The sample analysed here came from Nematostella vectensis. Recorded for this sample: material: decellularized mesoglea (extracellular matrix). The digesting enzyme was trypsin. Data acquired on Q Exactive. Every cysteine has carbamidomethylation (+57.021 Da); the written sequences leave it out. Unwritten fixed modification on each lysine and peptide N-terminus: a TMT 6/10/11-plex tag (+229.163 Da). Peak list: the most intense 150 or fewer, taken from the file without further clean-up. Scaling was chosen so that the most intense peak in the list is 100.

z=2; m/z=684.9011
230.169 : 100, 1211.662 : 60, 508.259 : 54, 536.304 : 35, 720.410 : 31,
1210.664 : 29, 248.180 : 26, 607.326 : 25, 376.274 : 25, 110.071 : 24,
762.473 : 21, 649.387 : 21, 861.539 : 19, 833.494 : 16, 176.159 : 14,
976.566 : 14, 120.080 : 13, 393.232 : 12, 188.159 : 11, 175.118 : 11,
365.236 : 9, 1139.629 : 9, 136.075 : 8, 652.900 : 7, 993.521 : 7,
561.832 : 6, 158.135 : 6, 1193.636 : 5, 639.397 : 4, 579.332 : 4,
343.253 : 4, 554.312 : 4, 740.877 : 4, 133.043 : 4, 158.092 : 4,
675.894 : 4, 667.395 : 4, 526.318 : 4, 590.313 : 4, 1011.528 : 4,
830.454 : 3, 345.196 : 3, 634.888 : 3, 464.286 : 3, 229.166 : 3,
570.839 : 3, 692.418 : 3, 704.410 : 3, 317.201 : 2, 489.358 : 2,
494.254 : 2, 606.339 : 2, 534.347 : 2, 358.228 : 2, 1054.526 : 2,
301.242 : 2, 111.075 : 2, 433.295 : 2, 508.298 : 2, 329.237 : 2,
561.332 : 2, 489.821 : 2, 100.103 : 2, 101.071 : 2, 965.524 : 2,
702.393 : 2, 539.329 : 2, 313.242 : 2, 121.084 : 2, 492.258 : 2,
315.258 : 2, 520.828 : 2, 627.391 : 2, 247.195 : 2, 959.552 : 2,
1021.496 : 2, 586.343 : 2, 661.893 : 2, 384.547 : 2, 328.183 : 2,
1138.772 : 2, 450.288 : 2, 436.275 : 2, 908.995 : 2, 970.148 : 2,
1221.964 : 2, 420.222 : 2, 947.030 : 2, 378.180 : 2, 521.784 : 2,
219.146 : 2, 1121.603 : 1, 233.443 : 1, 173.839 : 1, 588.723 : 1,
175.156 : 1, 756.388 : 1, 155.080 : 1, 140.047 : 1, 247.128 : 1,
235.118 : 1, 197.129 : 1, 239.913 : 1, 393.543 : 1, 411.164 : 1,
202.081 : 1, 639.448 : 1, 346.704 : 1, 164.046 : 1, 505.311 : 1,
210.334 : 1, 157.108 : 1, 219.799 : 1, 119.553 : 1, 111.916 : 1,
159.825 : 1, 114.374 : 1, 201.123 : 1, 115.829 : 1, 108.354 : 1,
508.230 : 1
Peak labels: [(376.274, "y1 +K"), (536.304, "y2 +C"), (649.387, "y3 +I"), (762.473, "y4 +L"), (861.539, "y5 +V"), (976.566, "y6 +D"), (393.232, "b1 +Y"), (508.259, "b2 +D"), (607.326, "b3 +V"), (720.410, "b4 +L"), (833.494, "b5 +I"), (993.521, "b6 +C"), (702.393, "b4-H2O"), (365.236, "a1"), (579.332, "a3"), (692.418, "a4"), (965.524, "a6"), (675.894, "precursor-H2O++"), (328.183, "int. DVL"), (133.043, "imm(C(cam))"), (136.075, "imm(Y)"), (230.169, "tag ion")]
Best match: YDVLICK [99%]
PTMs: only the fixed ones | Elemental formula: C57[13C]8H107N11[15N]2O16S | Calculated mass: 1367.7889 Da | Explained intensity: 51% | Taxon: Nematostella vectensis | Neutral mass: 1367.788 Da